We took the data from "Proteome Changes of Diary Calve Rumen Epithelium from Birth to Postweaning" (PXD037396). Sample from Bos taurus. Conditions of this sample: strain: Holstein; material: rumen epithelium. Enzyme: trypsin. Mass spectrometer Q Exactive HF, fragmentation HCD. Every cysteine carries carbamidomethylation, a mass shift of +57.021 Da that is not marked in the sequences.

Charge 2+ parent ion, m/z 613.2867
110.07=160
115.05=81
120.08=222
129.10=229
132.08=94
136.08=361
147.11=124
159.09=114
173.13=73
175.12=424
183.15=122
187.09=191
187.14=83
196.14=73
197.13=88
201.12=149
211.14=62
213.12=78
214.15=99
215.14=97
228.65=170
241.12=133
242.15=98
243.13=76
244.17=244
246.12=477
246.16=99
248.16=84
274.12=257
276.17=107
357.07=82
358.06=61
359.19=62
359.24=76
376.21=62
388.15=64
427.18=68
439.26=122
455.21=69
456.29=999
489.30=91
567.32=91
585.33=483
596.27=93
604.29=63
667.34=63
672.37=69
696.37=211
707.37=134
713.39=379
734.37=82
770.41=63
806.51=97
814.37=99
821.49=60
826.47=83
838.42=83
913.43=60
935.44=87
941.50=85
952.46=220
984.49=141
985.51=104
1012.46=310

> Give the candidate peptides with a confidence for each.
SWNMSMLQTK
Probability correct: 0.99

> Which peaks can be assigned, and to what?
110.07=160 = ?
115.05=81 = ?
120.08=222 = ?
129.10=229 = y1-H2O
132.08=94 = ?
136.08=361 = ?
147.11=124 = y1
159.09=114 = Imm-W
173.13=73 = ?
175.12=424 = ?
183.15=122 = ?
187.09=191 = ?
187.14=83 = ?
196.14=73 = ?
197.13=88 = ?
201.12=149 = ?
211.14=62 = ?
213.12=78 = ?
214.15=99 = ?
215.14=97 = ?
228.65=170 = ?
241.12=133 = ?
242.15=98 = ?
243.13=76 = ?
244.17=244 = ?
246.12=477 = a2
246.16=99 = ?
248.16=84 = y2
274.12=257 = b2
276.17=107 = ?
357.07=82 = ?
358.06=61 = ?
359.19=62 = y3-NH3
359.24=76 = ?
376.21=62 = y3
388.15=64 = b3
427.18=68 = ?
439.26=122 = ?
455.21=69 = ?
456.29=999 = ?
489.30=91 = y4
567.32=91 = ?
585.33=483 = ?
596.27=93 = ?
604.29=63 = prec-H2O++
667.34=63 = ?
672.37=69 = ?
696.37=211 = ?
707.37=134 = y6
713.39=379 = ?
734.37=82 = ?
770.41=63 = ?
806.51=97 = ?
814.37=99 = ?
821.49=60 = ?
826.47=83 = ?
838.42=83 = y7
913.43=60 = ?
935.44=87 = y8-NH3
941.50=85 = ?
952.46=220 = y8
984.49=141 = ?
985.51=104 = ?
1012.46=310 = ?

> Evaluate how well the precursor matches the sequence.
Theoretical m/z 613.2888; mass error -3.5 ppm.